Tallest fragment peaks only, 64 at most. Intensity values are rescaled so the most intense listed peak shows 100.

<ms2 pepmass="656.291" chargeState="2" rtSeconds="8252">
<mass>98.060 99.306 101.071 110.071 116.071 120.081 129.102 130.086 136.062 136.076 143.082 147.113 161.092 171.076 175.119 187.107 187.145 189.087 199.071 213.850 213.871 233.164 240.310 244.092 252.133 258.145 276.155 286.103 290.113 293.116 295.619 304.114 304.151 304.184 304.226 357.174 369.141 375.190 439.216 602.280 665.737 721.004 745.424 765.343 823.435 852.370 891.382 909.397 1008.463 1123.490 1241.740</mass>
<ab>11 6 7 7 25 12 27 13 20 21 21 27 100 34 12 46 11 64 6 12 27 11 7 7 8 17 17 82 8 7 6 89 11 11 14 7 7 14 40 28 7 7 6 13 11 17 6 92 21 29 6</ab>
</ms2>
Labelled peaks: {"161.092": "a2", "909.397": "y7", "304.114": "b3", "286.103": "b3-H2O", "189.087": "b2", "439.216": "y3", "171.076": "b2-H2O", "1123.490": "y9", "602.280": "y4", "147.113": "y1", "129.102": "y1-H2O", "1008.463": "y8", "136.076": "immonium Y", "276.155": "y2", "852.370": "y6", "258.145": "y2-H2O", "130.086": "y1-NH3", "765.343": "y5", "891.382": "y7-H2O"}
Sequence: TSDVGSYYYEK (confidence 0.99)
Modified residues: none
Chemical formula: C59H82N12O22
Monoisotopic mass: 1310.5667 Da
Organism: Callithrix jacchus
Precursor neutral mass: 1310.567 Da

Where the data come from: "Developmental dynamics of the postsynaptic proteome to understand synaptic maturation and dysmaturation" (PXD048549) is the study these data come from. The study covers Callithrix jacchus and Mus musculus. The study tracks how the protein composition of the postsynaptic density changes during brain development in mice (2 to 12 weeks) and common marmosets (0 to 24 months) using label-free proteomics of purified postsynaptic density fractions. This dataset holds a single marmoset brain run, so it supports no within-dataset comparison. Recorded for this sample: health: normal; time: adult; extract: postsynaptic density fraction. The protease used was trypsin. Instrument = Q Exactive HF-X; fragmentation = HCD.